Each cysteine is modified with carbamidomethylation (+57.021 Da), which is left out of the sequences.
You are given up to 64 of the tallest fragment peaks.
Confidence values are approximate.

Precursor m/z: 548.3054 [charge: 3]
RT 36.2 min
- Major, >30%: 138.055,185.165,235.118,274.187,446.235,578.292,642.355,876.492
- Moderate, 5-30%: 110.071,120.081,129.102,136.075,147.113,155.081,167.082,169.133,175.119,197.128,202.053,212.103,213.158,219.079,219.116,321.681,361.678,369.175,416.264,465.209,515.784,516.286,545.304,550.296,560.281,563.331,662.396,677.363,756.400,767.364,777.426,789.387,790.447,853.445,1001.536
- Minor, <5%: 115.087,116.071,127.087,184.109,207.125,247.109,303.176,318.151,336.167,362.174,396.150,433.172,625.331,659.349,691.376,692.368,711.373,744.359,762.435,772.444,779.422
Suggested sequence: LVPHTELPNPVGDVR
Conf.: 99%
PTMs: none
Formula: C73H119N21O22
Theoretical neutral mass: 1641.8839 Da
Bonds covered: 9 of 14
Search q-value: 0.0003
Measured neutral mass: 1641.894 Da
Stretches of unproven order: L1-V2, P3-E6, G12-D13
Ion assignments: y1 = 175.12, y2 = 274.19, y4 = 446.24, y5 = 545.30, y6 = 642.36, y6++ = 321.68, y7 = 756.40, y8 = 853.45, b2 = 213.16, b6 = 677.36, b7 = 790.45, b9 = 1001.54, y6-NH3 = 625.33, b6-H2O = 659.35, b7-H2O = 772.44, a2 = 185.17, int. PHT = 336.17, int. PVGD = 369.18, int. PHTE = 465.21, int. PHTEL = 578.29, imm(H) = 110.07

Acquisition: Proteolysis: trypsin. Fragmentation was carried out by HCD, with Q Exactive as the instrument.